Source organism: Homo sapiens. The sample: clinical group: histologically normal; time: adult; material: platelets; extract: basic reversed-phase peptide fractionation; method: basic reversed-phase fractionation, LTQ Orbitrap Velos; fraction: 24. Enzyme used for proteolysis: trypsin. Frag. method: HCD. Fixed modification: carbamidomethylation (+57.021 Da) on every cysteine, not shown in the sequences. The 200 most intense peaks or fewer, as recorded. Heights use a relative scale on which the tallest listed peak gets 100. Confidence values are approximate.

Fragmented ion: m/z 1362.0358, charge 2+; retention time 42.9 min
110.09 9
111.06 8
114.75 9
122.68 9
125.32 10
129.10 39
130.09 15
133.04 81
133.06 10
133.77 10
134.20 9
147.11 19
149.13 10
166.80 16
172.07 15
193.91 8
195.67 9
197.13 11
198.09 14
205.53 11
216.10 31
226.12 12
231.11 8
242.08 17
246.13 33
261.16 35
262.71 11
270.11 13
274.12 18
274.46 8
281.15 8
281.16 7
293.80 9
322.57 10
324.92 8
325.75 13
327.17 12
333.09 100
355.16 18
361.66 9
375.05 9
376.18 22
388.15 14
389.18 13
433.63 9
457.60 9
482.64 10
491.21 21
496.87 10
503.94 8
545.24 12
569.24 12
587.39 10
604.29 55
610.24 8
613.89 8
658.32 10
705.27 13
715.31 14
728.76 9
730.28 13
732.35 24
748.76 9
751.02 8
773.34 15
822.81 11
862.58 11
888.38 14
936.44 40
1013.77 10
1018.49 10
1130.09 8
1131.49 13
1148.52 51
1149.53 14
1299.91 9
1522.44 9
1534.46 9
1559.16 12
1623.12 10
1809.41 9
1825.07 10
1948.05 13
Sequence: GDCINTAGSYDCTCPDGFQLDDNK (0.90)
PTMs: only the fixed ones | Calculated monoisotopic mass: 2722.0581 Da | Precursor mass error: -0.4 ppm | Share of listed intensity explained: 46% | Backbone bonds with an ion: 9 of 23 | From protein: Latent-transforming growth factor beta-binding protein 1 (LTBP1, Q14766) | Location: 1175-1198 | Organism: Homo sapiens | Neutral mass: 2722.057 Da
Matched peaks: [(129.10, "y_1-18"), (130.09, "y_1-17"), (133.04, "imm C(cam)"), (147.11, "y_1"), (198.09, "internal AGS-18"), (216.10, "internal AGS"), (261.16, "y_2"), (270.11, "internal PDG"), (333.09, "b_3"), (376.18, "y_3"), (491.21, "y_4"), (604.29, "y_5"), (658.32, "internal PDGFQL"), (732.35, "y_6"), (936.44, "y_8"), (1131.49, "y_10-17"), (1148.52, "y_10"), (1149.53, "y_10 13C")]